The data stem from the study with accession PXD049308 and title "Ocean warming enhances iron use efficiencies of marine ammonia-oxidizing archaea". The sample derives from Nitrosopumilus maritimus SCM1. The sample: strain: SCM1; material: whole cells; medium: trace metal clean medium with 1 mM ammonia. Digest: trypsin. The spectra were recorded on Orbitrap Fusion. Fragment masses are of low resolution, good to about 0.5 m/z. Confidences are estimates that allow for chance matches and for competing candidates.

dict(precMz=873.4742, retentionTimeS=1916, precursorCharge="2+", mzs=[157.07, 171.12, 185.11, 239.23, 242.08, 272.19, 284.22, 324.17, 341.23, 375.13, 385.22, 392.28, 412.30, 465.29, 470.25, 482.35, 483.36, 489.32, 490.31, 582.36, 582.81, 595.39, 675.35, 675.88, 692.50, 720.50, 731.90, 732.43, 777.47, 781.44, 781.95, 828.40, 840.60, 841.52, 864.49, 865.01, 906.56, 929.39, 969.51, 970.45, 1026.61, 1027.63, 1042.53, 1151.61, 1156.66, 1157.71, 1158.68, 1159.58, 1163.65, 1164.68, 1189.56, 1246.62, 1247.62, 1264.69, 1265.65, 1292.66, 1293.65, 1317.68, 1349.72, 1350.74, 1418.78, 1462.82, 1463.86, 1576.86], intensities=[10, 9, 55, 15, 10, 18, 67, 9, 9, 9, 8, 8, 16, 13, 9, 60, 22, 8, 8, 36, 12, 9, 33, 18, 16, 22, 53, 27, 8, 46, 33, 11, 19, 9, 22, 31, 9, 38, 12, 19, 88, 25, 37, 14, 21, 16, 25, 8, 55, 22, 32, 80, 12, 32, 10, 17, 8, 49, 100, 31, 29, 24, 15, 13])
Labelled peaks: 157.07 y1-18 or a2 | 185.11 b2 | 272.19 y2 | 284.22 b3 | 385.22 y3 | 465.29 y4-17 | 482.35 y4 | 483.36 y4 isotope | 582.36 y10(2+) | 595.39 y5 | 675.35 y12(2+) | 692.50 a7 | 720.50 b7 | 731.90 y13(2+) | 777.47 b8 | 781.44 y14(2+) | 840.60 y7 | 841.52 y7 isotope | 864.49 prec-18(2+) | 906.56 b9 | 969.51 y8 | 1026.61 y9 | 1027.63 y9 isotope | 1151.61 b11 | 1163.65 y10 | 1164.68 y10 isotope | 1246.62 b12-18 | 1264.69 b12 | 1265.65 b12 isotope | 1292.66 y11 | 1293.65 y11 isotope | 1349.72 y12 | 1350.74 y12 isotope | 1462.82 y13 | 1463.86 y13 isotope
Top hit: ALVIGEHGENMLPLPR (almost certain, 99%)
PTMs: none
Molecular formula: C77H128N22O22S
Precursor error: +2.5 ppm
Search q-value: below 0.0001
Measured neutral mass: 1744.934 Da
Order taken from the database: A1-L2, N10-M11, P15-R16